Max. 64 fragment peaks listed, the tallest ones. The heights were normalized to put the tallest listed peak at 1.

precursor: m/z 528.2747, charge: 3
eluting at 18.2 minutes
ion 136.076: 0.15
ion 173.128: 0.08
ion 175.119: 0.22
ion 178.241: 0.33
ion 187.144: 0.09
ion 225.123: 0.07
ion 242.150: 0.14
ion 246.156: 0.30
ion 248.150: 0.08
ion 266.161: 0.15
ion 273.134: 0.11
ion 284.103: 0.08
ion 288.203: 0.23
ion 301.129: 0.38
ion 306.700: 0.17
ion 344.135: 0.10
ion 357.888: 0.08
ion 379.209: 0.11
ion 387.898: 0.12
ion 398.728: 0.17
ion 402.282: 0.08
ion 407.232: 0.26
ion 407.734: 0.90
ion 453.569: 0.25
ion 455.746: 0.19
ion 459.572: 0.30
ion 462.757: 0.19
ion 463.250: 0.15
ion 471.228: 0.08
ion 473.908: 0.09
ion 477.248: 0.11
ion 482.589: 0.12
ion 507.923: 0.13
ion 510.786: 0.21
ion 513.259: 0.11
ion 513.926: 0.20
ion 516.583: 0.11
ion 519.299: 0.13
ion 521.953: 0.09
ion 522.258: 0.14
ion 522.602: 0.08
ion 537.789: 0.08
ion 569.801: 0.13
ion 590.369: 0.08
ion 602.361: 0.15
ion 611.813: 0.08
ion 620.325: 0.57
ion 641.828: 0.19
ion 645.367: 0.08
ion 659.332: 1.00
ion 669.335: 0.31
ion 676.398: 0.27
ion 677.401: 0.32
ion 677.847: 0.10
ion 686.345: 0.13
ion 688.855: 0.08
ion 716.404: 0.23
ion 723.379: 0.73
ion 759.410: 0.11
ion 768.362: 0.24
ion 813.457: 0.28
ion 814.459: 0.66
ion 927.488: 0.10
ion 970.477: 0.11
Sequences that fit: {"HKNEMLRVEAEAR": 0.90}
Modified residues: none
Chemical formula: C65H111N23O21S
Bond coverage: 5 of 12
From protein: ATPase family AAA domain-containing protein 3A (ATAD3A, Q9NVI7)
Position in protein: 182-194
Species: Homo sapiens
Observed mass: 1581.802 Da
Peaks accounted for: 175.119 y1, 246.156 y2, 248.150 b2-H2O, 266.161 b2, 482.589 y12+++, 522.602 p-NH3+++, 537.789 y9++, 659.332 y11++, 669.335 b11++, 723.379 y12++

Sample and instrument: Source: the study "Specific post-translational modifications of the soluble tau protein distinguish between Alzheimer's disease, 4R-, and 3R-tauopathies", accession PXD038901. The sample was prepared from Homo sapiens. Conditions of this sample: material: post mortem brain cortex. The enzyme used for digestion was trypsin. Acquired on Orbitrap Fusion Lumos with HCD.